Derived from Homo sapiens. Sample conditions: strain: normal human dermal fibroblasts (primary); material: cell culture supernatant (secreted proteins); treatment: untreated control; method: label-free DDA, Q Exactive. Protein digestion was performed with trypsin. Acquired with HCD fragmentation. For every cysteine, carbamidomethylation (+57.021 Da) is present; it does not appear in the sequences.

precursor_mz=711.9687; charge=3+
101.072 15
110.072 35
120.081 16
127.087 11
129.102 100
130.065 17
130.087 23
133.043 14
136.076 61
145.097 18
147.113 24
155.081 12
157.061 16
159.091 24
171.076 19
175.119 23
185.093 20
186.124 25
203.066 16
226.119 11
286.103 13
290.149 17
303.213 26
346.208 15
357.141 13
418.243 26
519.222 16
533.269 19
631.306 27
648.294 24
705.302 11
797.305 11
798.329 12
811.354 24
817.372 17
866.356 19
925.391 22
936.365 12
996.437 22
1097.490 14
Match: SDGKMWCATTANYDDDRK
Chance of being right: 0.99
Precursor error: -2.3 ppm | Share of listed intensity explained: 58% | From protein: 72 kDa type IV collagenase (MMP2, P08253) | Location: 369-386
Peak labels: 129.102 (y1-H2O); 130.087 (y1-NH3); 133.043 (immonium C(cam)); 136.076 (immonium Y); 147.113 (y1); 159.091 (immonium W); 186.124 (int. GK); 203.066 (b2); 303.213 (y2); 418.243 (y3); 519.222 (b5); 533.269 (y4); 648.294 (y5); 705.302 (b6); 811.354 (y6); 925.391 (y7); 936.365 (b8); 996.437 (y8); 1097.490 (y9)